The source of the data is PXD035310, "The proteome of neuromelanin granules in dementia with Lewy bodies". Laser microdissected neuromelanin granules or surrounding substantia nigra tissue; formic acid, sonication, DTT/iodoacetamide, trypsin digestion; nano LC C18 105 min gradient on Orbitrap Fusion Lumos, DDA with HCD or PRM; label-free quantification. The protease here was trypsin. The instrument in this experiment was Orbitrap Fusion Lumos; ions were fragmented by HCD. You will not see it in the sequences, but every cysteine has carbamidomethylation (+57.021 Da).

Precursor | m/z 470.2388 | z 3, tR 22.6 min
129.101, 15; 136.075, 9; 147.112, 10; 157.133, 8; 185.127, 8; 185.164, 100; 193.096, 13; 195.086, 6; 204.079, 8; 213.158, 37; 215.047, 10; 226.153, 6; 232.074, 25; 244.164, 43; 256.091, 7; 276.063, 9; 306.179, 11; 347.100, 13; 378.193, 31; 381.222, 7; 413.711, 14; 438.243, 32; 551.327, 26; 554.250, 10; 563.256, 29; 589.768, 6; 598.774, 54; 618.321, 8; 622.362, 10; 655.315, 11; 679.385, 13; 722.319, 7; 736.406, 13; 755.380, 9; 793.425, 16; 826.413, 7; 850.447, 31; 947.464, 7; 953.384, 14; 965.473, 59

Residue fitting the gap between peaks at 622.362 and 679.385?
Observed difference: 57.023. Matching residue: glycine (G). Residue mass: 57.021.

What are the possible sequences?
VIACDGGGGALGHPK
P(correct): 99%

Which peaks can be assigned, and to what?
- 129.10: y1-H2O
- 147.11: y1
- 157.13: IA-CO internal
- 185.13: IA internal
- 185.16: a2
- 195.09: GH internal
- 204.08: AC-CO internal
- 213.16: b2
- 226.15: y2-H2O
- 232.07: AC internal
- 244.16: y2
- 276.06: CD internal
- 347.10: ACD internal
- 381.22: y3
- 438.24: y4
- 551.33: y5
- 554.25: y12-H2O(2+)
- 563.26: y12(2+)
- 589.77: y13-H2O(2+)
- 598.77: y13(2+)
- 622.36: y6
- 655.32: y14(2+)
- 679.39: y7
- 736.41: y8
- 793.43: y9
- 850.45: y10
- 947.46: y11-H2O
- 965.47: y11

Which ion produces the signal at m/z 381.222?
Peak at m/z 381.222, assigned y3: the last 3 residues (HPK), charge 1+.

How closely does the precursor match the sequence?
Taking 470.2382 as the calculated m/z, the error equals +1.2 ppm.